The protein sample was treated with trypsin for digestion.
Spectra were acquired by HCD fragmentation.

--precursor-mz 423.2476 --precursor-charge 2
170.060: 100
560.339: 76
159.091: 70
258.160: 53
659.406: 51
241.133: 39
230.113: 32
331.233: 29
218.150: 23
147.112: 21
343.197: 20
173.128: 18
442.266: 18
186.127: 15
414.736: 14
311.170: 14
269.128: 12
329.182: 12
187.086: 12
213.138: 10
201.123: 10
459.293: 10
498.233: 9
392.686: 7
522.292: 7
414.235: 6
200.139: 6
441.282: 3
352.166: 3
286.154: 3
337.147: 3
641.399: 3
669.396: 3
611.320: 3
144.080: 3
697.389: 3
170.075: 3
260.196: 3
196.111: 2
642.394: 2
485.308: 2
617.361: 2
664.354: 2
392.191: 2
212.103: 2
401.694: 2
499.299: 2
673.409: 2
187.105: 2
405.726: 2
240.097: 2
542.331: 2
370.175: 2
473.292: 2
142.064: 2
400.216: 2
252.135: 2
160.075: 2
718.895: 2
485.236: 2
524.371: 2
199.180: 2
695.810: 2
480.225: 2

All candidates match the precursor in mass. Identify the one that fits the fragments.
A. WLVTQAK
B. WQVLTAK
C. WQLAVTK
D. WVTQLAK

D fits best. b and y ion matches: 3 for A, 3 for B, 2 for C and 7 for D.

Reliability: very strong
Annotation: 147.11: y1; 218.15: y2; 331.23: y3; 459.29: y4; 560.34: y5; 659.41: y6; 286.15: b2; 200.14: y2-H2O; 201.12: y2-NH3; 441.28: y4-H2O; 442.27: y4-NH3; 542.33: y5-H2O; 641.40: y6-H2O; 498.23: b4-NH3; 611.32: b5-NH3; 258.16: a2; 414.74: precursor-NH3(2+); 212.10: internal TQ-H2O; 230.11: internal TQ; 311.17: internal VTQ-H2O; 329.18: internal VTQ; 343.20: internal TQL; 414.24: internal TQLA; 159.09: imm W